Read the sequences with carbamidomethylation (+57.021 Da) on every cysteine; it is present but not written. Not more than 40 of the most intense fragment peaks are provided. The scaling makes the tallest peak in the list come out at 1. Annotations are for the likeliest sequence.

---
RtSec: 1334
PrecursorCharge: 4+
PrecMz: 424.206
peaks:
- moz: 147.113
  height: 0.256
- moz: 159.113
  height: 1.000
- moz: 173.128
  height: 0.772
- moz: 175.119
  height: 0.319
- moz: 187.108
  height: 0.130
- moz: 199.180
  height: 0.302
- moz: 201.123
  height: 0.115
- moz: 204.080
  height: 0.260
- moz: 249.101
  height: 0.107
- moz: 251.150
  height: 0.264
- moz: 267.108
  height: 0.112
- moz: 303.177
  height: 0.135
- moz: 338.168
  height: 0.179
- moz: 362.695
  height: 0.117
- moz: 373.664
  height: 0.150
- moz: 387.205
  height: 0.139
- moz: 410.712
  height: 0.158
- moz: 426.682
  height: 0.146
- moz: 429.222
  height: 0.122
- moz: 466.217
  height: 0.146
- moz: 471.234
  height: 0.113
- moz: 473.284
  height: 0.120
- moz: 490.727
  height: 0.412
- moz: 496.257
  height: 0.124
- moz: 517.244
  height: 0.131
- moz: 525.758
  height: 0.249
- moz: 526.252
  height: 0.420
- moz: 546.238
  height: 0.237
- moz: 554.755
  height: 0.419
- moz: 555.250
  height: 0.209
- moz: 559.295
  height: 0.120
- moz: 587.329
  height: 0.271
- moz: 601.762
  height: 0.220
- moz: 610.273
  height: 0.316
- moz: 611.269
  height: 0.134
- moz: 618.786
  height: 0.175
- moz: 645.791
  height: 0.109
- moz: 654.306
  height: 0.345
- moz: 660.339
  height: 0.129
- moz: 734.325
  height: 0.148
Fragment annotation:
y1: 147.11
y7^2: 410.71
y8^2: 490.73
y9^2: 554.76
y10^2: 618.79
y11^2: 654.31
y12^2: 734.33
b3: 387.21
y2-17: 187.11
y9-17^2: 546.24
y10-17^2: 610.27
y11-17^2: 645.79
a2: 199.18
Call: IICAQQCSGRCRGK
Chance of being right: 99%
Calculated monoisotopic mass: 1692.7970 Da; Intensity explained: 34%; Backbone bonds with an ion: 7 of 13; Protein's organism: Homo sapiens; Order taken from the database: S8-G13

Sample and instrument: Taxonomy: Homo sapiens. Conditions of this sample: material: cells; genotype: wild type EGFR; extract: EGFR immunoprecipitate; method: AP-MS, Q Exactive. Peptides were produced with trypsin as the protease. Fragmentation = HCD.